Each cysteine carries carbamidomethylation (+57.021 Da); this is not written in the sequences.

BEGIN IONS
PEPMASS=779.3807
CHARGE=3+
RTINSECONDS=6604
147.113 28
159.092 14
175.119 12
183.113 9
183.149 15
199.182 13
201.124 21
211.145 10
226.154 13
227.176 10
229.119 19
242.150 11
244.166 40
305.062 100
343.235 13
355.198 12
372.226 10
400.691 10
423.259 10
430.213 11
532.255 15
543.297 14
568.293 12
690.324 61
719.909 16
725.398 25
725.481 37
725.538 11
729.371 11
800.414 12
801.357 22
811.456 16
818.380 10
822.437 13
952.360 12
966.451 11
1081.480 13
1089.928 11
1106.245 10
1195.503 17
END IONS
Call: LAGAMVWALDLDDFQGTCQPK
Match probability: 90%
Other contenders: none close
Molecular formula: C103H158N26O32S2
Theoretical neutral mass: 2335.0977 Da
Explained intensity: 41%
Bond coverage: 11 of 20
Species: Mus musculus
Precursor neutral mass: 2335.120 Da
Labelled peaks: y(1) 147.11; imm(W) 159.09; y(2)-H2O 226.15; b(3) 242.15; y(2) 244.17; y(3)-NH3 355.20; y(3) 372.23; y(7)-H2O²⁺ 400.69; y(4) 532.26; b(6) 543.30; y(6) 690.32; b(7) 729.37; b(8) 800.41; y(7)-NH3 801.36; y(7) 818.38; y(10) 1195.50

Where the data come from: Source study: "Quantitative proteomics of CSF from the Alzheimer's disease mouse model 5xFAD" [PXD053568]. The analysed material came from Mus musculus. The sample: material: cerebrospinal fluid. Proteins were proteolysed with trypsin. Which instrument and fragmentation? Q Exactive HF and HCD.